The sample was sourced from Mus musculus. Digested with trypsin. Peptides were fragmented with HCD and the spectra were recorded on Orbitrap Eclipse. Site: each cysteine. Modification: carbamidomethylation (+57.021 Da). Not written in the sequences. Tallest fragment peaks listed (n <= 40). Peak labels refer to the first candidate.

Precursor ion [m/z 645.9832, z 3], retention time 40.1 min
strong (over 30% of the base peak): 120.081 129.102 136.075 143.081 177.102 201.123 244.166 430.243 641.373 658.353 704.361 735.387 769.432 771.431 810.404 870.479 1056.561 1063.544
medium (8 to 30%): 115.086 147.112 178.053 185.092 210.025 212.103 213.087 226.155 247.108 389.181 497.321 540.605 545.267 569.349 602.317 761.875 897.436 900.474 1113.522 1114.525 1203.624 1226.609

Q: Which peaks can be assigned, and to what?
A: 497.32 y4+, 641.37 y6+ +GS, 769.43 y7+ +Q, 870.48 y8+ +T, 1056.56 y9+ +W, 1203.62 y10+ +F, 602.32 y10++, 704.36 y12++ +GF, 761.88 y13++ +D, 810.40 y14++ +P, 897.44 y16++ +SS, 143.08 b2+ +AA, 212.10 b3-H2O+, 115.09 a2+, 120.08 Imm-F

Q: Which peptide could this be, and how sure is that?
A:
  AASSPDGFFWTQGSPKPR [99%]

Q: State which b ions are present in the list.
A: b2.

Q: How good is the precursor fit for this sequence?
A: Error in ppm: +0.1 (calculated m/z 645.9831).